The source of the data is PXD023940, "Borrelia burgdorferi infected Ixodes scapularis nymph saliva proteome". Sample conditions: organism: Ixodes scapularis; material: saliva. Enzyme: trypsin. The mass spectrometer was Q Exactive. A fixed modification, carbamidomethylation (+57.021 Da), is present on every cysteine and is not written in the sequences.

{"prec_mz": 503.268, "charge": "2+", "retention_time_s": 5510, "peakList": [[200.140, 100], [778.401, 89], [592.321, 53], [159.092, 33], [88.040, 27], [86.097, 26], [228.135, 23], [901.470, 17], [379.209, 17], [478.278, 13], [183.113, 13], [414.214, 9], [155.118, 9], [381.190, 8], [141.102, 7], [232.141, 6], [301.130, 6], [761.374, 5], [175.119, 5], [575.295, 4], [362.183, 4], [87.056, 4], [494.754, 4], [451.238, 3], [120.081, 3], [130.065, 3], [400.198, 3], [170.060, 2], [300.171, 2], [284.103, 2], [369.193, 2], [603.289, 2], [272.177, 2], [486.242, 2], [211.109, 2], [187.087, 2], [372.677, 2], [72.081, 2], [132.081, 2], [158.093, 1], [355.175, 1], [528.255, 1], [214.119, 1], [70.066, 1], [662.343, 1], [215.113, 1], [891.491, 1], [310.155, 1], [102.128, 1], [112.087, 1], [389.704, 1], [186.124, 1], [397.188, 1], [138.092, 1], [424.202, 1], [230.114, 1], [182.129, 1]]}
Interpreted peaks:
| m/z | ion |
|---|---|
| 175.119 | y(1) |
| 232.141 | y(2) |
| 379.209 | y(3) |
| 478.278 | y(4) |
| 592.321 | y(5) |
| 778.401 | y(6) |
| 389.704 | y(6)++ |
| 891.491 | y(7) |
| 228.135 | b(2) |
| 414.214 | b(3) |
| 528.255 | b(4) |
| 158.093 | y(1)-NH3 |
| 215.113 | y(2)-NH3 |
| 362.183 | y(3)-NH3 |
| 575.295 | y(5)-NH3 |
| 761.374 | y(6)-NH3 |
| 381.190 | y(6)-NH3++ |
| 211.109 | b(2)-NH3 |
| 397.188 | b(3)-NH3 |
| 87.056 | a(1) |
| 200.140 | a(2) |
| 494.754 | prec-NH3++ |
| 186.124 | internal-NV-CO |
| 214.119 | internal-NV |
| 272.177 | internal-LW-CO |
| 300.171 | internal-LW |
| 301.130 | internal-WN |
| 400.198 | internal-WNV |
| 72.081 | imm. V |
| 86.097 | imm. L/I |
| 112.087 | imm. R-NH3 |
| 120.081 | imm. F |
| 159.092 | imm. W |
Matches:
* NLWNVFGR	secure
Molecular formula: C47H68N14O11 | Cleavages seen: 7 of 7 | Neutral mass: 1004.521 Da | Order not shown by the fragments: none